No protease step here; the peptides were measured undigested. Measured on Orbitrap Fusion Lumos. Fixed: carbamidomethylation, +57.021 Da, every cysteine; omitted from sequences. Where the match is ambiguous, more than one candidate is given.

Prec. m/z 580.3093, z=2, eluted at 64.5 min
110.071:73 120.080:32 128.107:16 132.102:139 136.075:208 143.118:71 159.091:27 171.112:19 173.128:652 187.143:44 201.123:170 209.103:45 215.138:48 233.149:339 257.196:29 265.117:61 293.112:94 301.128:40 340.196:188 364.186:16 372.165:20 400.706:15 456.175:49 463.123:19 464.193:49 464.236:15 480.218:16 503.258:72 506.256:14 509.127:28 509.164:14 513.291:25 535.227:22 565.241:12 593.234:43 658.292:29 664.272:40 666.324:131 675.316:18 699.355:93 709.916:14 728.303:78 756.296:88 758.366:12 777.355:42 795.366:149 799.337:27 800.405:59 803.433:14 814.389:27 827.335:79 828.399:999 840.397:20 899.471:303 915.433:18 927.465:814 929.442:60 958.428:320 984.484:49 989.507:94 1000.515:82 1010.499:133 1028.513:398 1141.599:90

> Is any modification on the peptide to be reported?
No, none to report.

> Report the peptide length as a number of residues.
It has 10 residues.

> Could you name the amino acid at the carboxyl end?
The residue is leucine or isoleucine (L/I).

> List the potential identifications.
GLWRGEEVTL
Chance of being right: 0.99
Runners-up: -

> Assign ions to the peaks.
mz,ion
132.102,y1
143.118,a2
159.091,imm. W
171.112,b2
215.138,y2-H2O
233.149,y2
464.236,b8²⁺
513.291,b4
699.355,b6
800.405,a7
828.399,b7
899.471,a8
927.465,b8
989.507,y8
1000.515,a9
1010.499,b9-H2O
1028.513,b9
Likely co-fragmented peptide: SIYEYYHAL, charge 2, m/z 579.78; its peaks: b2 201.123, y3 340.196, b3 364.186, y4 503.258, y5 666.324, y6 795.366, y7 958.428